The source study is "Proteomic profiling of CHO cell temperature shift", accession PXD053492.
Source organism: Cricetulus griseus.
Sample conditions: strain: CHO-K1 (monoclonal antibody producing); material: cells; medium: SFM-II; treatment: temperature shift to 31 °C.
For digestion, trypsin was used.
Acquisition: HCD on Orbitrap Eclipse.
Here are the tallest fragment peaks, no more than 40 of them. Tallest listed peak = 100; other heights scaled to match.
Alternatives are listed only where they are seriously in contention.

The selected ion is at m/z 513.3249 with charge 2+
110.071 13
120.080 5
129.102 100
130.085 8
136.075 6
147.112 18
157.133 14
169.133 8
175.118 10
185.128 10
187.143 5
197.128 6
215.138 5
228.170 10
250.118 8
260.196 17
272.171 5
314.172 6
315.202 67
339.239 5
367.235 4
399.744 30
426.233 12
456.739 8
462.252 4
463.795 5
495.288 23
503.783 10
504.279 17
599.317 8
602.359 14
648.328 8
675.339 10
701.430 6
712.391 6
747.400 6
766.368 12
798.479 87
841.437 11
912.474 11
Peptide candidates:
  VKPVLNSIR: 0.99
Elemental formula: C46H84N14O12 | Theoretical neutral mass: 1024.6393 Da | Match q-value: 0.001 | Measured neutral mass: 1024.635 Da
Explained peaks:
y1 175.118
b2 228.170
y7^2 399.744
y8^2 463.795
y5 602.359
y6 701.430
y7 798.479
Likely interfering peptide: LAELHSDLK (2+, m/z 513.28): y1 147.112, b2 185.128, y2 260.196, b3 314.172, y4 462.252, y5 599.317, b7 766.368, y7 841.437, y8 912.474